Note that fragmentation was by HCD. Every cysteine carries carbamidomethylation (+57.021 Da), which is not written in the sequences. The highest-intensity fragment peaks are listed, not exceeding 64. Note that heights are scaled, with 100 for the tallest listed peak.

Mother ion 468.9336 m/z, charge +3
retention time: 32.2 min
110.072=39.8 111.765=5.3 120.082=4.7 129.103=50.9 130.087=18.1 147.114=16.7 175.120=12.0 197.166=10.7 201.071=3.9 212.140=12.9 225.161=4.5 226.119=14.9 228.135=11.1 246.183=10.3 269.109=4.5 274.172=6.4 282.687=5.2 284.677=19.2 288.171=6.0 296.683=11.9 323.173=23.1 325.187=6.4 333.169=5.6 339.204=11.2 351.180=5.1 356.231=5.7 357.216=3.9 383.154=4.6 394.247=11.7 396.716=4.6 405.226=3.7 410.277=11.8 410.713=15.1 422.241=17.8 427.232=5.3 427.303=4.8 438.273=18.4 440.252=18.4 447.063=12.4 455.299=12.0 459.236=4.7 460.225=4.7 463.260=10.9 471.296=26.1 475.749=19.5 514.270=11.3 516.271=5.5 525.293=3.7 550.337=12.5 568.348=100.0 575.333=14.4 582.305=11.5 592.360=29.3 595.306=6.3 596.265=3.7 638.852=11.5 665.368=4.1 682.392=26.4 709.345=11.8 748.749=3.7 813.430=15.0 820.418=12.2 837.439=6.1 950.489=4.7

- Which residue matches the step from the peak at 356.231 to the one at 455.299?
  For a gap of 99.068, the match is valine (V), with residue mass 99.068.

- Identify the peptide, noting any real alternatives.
  KLNVHMNPPQVK (99%)

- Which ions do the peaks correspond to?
  - y1+, 147.114
- y2+, 246.183
- y4+, 471.296
- y5+, 568.348
- y5++, 284.677
- y6+, 682.392
- y7+, 813.430
- y8+, 950.489
- y8++, 475.749
- y10++, 582.305
- y11++, 638.852
- b3+, 356.231
- b4+, 455.299
- b5+, 592.360
- b5++, 296.683
- b7+, 837.439
- b9++, 516.271
- y1-H2O+, 129.103
- y1-NH3+, 130.087
- y3-NH3+, 357.216
- y6-NH3+, 665.368
- b2-NH3+, 225.161
- b3-NH3+, 339.204
- b4-NH3+, 438.273
- b5-NH3+, 575.333
- b5-NH3++, 288.171
- b7-NH3+, 820.418
- b7-NH3++, 410.713
- b8-NH3++, 459.236
- a4+, 427.303
- prec-NH3+++, 463.260
- int PQ, 226.119
- int LN, 228.135
- int HM, 269.109
- int PPQ, 323.173
- int PQV, 325.187
- int NVH, 351.180
- int HMN, 383.154
- int PPQV, 422.241
- immonium H, 110.072

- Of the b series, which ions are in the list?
  b3, b4, b5, b7 and b9.

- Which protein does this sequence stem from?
  Signal transducer and activator of transcription 5A (STAT5A, P42229), residues 359 to 370 (shared; other genes: 1).